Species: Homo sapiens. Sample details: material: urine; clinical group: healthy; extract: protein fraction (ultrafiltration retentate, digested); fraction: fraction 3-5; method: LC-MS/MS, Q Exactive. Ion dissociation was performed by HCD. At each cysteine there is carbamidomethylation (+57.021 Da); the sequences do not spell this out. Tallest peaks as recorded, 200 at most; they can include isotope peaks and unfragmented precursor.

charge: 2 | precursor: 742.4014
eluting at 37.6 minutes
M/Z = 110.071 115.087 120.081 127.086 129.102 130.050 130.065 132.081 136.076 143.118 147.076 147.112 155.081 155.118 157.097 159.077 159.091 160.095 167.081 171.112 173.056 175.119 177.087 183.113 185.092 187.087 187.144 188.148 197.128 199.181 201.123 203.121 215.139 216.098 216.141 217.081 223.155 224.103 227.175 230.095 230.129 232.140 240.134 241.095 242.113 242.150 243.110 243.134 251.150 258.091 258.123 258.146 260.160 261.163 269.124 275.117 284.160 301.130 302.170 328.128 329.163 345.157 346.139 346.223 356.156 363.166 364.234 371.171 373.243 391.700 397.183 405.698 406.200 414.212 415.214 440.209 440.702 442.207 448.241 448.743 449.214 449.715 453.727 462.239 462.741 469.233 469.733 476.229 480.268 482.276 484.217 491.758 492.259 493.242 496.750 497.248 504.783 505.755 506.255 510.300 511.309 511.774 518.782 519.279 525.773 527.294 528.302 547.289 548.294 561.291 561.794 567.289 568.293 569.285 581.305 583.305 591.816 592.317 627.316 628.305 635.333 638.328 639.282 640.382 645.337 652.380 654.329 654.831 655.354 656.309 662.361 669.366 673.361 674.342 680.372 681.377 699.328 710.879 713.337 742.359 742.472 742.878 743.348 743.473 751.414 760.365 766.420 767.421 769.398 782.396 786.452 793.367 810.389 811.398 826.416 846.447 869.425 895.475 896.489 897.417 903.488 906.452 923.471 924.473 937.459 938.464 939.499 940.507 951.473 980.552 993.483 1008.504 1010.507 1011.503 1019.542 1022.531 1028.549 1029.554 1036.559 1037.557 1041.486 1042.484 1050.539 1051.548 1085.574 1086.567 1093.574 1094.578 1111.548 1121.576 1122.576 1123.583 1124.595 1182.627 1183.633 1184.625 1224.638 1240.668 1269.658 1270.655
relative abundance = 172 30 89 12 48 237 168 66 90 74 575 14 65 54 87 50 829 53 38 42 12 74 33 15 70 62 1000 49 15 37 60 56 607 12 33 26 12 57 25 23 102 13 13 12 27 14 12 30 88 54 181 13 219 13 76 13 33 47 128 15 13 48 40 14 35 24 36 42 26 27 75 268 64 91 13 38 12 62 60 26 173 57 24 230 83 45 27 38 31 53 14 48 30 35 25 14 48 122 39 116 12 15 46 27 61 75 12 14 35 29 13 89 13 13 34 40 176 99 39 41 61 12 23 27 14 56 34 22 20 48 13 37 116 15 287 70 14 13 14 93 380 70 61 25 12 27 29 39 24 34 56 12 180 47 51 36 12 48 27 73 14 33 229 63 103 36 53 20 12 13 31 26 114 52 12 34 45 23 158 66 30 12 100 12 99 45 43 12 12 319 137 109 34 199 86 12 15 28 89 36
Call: TLSPGNQLYHLIQ
Estimated confidence: 99%
Runners-up: nothing close
PTMs: none | Matched intensity: 36% | Cleavages seen: 10 of 12 | Protein match: Peptidoglycan recognition protein 1 (PGLYRP1, O75594) | Position in protein: 176-188 | Precursor neutral mass: 1482.788 Da | Residues whose order the peaks leave open: T1-L2, N6-Q7
Fragment assignments: H immonium = 110.071, y1-NH3+ = 130.050, Y immonium = 136.076, y1+ = 147.076, a2+ = 187.144, a2+ M+1 = 188.148, b2-H2O+ = 197.128, b2+ = 215.139, b2+ M+1 = 216.141, SPG-H2O internal = 224.103, SPG internal = 242.113, y2-H2O+ = 242.150, y2-NH3+ = 243.134, y2+ = 260.160, y2+ M+1 = 261.163, PGN internal = 269.124, b3-H2O+ = 284.160, b3+ = 302.170, SPGN internal = 356.156, HLI internal = 364.234, y3+ = 373.243, PGNQ internal = 397.183, LYH internal = 414.212, LYH internal M+1 = 415.214, y4+ = 510.300, LYHL internal = 527.294, LYHL internal M+1 = 528.302, y10-NH3++ = 583.305, y10++ = 591.816, y10++ M+1 = 592.317, y11++ = 635.333, b12++ = 669.366, y5+ = 673.361, y6+ = 786.452, y8+ = 1028.549, y8+ M+1 = 1029.554, y9+ = 1085.574, b10+ = 1111.548, y10+ = 1182.627, y10+ M+1 = 1183.633, b11+ = 1224.638, y11+ = 1269.658, y11+ M+1 = 1270.655